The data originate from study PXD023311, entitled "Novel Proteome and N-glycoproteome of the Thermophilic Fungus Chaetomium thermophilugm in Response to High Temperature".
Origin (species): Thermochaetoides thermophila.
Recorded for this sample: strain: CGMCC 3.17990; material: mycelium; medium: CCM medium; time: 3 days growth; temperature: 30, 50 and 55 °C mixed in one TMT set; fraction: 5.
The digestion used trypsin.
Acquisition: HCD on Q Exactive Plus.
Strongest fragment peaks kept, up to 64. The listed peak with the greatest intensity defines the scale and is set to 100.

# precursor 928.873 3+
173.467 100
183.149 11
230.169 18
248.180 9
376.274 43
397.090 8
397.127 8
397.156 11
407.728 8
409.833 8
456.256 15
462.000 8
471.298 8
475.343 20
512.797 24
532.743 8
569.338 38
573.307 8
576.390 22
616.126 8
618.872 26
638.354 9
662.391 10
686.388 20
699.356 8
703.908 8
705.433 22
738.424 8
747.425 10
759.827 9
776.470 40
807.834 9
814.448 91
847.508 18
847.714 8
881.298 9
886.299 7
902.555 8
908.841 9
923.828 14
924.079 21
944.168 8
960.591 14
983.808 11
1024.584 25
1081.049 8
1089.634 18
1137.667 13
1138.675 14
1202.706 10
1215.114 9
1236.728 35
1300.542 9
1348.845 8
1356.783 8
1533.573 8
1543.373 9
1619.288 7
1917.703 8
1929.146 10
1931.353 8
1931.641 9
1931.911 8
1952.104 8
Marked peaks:
* 230.169 = whole tag
* 376.274 = y1
* 475.343 = y2
* 573.307 = b3
* 576.390 = y3
* 686.388 = b4
* 705.433 = y4
* 776.470 = y5
* 814.448 = b5
* 847.508 = y6
* 960.591 = y7
* 1024.584 = b7
* 1089.634 = y8
* 1137.667 = b8
* 1138.675 = b8 iso1
* 1202.706 = y9
* 1236.728 = b9
Peptide call: (+229.16)-EN(+0.98)VLQPLLVSTSAIELAAETVK(+229.16)
Assignment confidence: fairly high
Not ruled out: nothing close
Modified residues: a TMT 6/10/11-plex tag on the N-terminus, deamidation on N2 and a TMT 6/10/11-plex tag on K22; Elemental formula: C119[13C]8H216N26[15N]2O40; Calculated monoisotopic mass: 2783.5938 Da; Matched intensity: 43%; Cleavages seen: 15 of 21; Protein: T-complex protein 1 subunit delta (CTHT_0054460, G0SBR0); Residues: 524-545; Species: Chaetomium thermophilum; Order not fixed by the main ion series: E1-V3, P6-L7, S10-A13